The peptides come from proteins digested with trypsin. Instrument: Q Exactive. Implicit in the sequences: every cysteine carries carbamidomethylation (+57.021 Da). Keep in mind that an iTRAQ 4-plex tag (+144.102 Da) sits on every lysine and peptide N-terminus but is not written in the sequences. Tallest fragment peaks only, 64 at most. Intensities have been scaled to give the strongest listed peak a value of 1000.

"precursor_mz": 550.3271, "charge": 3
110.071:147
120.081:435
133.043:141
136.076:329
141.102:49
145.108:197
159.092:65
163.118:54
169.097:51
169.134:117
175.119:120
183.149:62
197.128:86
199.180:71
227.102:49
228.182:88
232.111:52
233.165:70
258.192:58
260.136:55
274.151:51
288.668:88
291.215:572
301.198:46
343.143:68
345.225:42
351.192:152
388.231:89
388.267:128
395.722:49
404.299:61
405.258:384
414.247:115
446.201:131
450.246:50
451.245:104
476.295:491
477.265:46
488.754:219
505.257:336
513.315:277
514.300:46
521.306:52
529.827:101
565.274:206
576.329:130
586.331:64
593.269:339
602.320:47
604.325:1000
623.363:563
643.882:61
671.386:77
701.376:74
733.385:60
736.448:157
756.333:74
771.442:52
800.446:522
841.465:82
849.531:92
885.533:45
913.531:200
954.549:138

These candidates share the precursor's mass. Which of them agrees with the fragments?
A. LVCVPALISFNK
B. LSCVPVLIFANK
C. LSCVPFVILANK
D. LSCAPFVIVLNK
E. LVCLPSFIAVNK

Result: B, LSCVPVLIFANK. Matches among the b and y ions: 3 for A, 13 for B, 8 for C, 5 for D and 3 for E.

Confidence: 0.99
Explained peaks:
| m/z | ion |
|---|---|
| 291.215 | y1 +K |
| 405.258 | y2 +N |
| 476.295 | y3 +A |
| 623.363 | y4 +F |
| 736.448 | y5 +I |
| 849.531 | y6 +L |
| 258.192 | b1 +L |
| 345.225 | b2 +S |
| 505.257 | b3 +C |
| 604.325 | b4 +V |
| 701.376 | b5 +P |
| 800.446 | b6 +V |
| 913.531 | b7 +L |
| 388.231 | y2-17 |
| 477.265 | a3 |
| 576.329 | a4 |
| 885.533 | a7 |
| 169.134 | internal VP-28 |
| 197.128 | internal VP |
| 120.081 | imm(F) |
| 133.043 | imm(C(cam)) |
| 145.108 | cleaved tag |